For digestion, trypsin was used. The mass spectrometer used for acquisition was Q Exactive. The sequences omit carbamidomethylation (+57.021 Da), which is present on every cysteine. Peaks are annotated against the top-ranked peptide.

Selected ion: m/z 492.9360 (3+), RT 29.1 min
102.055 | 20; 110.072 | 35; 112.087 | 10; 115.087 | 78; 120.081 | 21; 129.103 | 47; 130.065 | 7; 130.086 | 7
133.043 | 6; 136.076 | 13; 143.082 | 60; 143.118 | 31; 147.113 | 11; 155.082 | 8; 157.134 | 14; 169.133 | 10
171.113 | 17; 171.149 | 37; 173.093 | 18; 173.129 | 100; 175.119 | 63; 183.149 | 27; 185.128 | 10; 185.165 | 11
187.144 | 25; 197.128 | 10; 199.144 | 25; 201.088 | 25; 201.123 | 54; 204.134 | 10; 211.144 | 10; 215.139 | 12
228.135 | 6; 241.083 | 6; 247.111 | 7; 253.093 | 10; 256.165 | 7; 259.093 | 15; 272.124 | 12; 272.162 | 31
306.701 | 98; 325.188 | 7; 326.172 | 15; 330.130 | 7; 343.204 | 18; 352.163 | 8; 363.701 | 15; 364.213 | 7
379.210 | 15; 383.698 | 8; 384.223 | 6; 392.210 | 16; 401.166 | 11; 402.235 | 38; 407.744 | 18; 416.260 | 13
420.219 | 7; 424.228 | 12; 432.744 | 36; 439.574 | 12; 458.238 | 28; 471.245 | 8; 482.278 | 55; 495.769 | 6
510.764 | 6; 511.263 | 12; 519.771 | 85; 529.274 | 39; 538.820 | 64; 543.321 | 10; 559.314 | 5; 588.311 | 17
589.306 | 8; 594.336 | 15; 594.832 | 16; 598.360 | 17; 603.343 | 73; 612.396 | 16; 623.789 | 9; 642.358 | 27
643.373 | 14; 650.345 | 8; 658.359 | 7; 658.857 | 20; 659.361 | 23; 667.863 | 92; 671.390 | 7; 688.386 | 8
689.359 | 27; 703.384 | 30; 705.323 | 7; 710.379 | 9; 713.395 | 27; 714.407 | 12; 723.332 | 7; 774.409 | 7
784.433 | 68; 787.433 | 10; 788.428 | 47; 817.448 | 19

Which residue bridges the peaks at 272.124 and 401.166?
The residue mass of glutamate (E) is 129.043, which matches the gap of 129.042.

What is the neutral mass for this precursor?
Applying (m/z − 1.00728) × 3 yields 1475.786 Da.

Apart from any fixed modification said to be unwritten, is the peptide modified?
No, none.

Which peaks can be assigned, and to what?
m/z 175.119: y1
m/z 612.396: y5
m/z 306.701: y5++
m/z 364.213: y6++
m/z 432.744: y7++
m/z 482.278: y8++
m/z 538.820: y9++
m/z 603.343: y10++
m/z 667.863: y11++
m/z 703.384: y12++
m/z 143.082: b2
m/z 272.124: b3
m/z 401.166: b4
m/z 424.228: y7-NH3++
m/z 594.336: y10-H2O++
m/z 594.832: y10-NH3++
m/z 658.857: y11-H2O++
m/z 115.087: a2
m/z 330.130: internal-AEE
m/z 352.163: internal-VHD
m/z 471.245: internal-EEIV
m/z 102.055: imm E
m/z 110.072: imm H
m/z 112.087: imm R-NH3
m/z 659.361: y11-H2O++ 13C

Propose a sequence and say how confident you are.
AAEEIVHDLRAPR
Assignment confidence: firm, 99%
Further peaks fit a co-eluting peptide: SIAAIAPGER/2 at m/z 492.78, with b2 201.123, b3 272.162, y4 458.238, y5 529.274, y6 642.358, y7 713.395, y8 784.433